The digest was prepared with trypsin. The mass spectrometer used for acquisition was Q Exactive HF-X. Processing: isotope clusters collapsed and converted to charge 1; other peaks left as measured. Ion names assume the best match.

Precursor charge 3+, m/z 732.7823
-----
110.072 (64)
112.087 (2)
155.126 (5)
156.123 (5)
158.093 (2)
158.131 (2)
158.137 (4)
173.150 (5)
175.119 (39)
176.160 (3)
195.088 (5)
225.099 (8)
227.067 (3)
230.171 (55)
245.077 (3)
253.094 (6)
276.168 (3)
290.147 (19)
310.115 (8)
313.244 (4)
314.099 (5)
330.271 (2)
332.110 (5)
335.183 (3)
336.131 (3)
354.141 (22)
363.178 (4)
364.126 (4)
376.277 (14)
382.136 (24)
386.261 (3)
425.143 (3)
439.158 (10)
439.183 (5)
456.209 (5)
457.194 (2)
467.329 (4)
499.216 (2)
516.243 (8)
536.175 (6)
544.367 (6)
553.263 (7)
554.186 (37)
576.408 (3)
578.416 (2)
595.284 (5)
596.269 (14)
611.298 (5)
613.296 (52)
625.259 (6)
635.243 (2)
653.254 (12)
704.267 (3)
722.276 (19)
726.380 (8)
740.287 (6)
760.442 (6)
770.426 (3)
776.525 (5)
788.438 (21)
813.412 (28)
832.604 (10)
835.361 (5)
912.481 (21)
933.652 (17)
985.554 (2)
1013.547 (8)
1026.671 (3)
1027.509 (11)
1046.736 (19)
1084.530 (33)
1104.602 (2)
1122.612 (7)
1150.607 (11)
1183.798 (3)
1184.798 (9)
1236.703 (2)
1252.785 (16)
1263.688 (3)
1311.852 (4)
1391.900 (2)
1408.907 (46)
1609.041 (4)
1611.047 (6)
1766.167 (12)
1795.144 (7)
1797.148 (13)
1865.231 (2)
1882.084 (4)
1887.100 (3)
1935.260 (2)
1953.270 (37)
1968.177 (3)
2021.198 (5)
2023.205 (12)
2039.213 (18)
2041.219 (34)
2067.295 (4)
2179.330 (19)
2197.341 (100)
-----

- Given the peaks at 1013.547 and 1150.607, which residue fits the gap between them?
  gap=137.060; residue=histidine (H); residue mass=137.059

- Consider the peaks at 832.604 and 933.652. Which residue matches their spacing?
  The gap is 101.048, which matches threonine (T), residue mass 101.048.

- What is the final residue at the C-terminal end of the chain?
  Lysine (K).

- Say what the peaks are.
  110.072  imm. H
227.067  b2-H2O
230.171  whole tag
245.077  b2
314.099  b3-H2O
332.110  b3
363.178  internal PGAH
376.277  y1
467.329  y4²⁺
544.367  internal SVK(+229.16)
760.442  a5
770.426  b5-H2O
788.438  b5
832.604  y3
933.652  y4
985.554  a8
1013.547  b8
1046.736  y5
1122.612  a9
1150.607  b9
1183.798  y6
1263.688  b10
1311.852  y8
1408.907  y9
1766.167  y10
1865.231  y11
2067.295  y13

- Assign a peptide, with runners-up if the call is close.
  {"EDSVK(+229.16)PGAHLTVK(+229.16)K(+229.16)": "99%"}

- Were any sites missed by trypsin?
  1 found, after K13.

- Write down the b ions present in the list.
  b2, b3, b5, b8, b9 and b10.

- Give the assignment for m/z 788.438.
  Ion b5 is the peak at m/z 788.438: the first 5 residues (EDSVK), charge 1+.

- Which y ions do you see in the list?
  y1, y3, y4, y5, y6, y8, y9, y10, y11 and y13.